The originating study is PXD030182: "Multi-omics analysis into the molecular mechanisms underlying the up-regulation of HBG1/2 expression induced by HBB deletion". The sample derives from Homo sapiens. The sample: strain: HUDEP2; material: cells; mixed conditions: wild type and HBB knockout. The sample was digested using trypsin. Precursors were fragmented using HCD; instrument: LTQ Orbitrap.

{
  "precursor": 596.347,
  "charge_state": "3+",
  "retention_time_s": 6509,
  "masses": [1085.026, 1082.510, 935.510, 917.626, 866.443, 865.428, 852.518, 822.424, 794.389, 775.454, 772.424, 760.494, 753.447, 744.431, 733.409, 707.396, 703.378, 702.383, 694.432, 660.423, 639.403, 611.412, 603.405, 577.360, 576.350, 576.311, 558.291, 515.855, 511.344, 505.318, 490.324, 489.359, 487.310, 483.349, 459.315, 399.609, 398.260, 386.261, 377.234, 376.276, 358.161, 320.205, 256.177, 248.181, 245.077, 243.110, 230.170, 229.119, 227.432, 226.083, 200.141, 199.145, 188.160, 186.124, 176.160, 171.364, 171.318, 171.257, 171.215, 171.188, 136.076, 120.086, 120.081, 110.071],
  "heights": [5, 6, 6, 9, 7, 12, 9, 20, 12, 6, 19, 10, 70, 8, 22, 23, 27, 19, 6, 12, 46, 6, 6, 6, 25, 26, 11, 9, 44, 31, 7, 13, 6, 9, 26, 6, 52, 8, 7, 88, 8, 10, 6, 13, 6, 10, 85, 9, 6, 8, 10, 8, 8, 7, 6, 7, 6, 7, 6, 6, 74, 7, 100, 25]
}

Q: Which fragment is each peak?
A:
230.170,cleaved tag
376.276,y1
398.260,b2
483.349,a3
487.310,y2-H2O
505.318,y2
511.344,b3
611.412,a4
639.403,b4
707.396,y4
753.447,b5
822.424,y5
852.518,b6
935.510,y6

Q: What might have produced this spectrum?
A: (+229.16)-PAIQNVLDMAEK(+229.16) - 0.90

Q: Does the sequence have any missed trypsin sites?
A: There are none.

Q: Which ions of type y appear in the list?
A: y1, y2, y4, y5 and y6.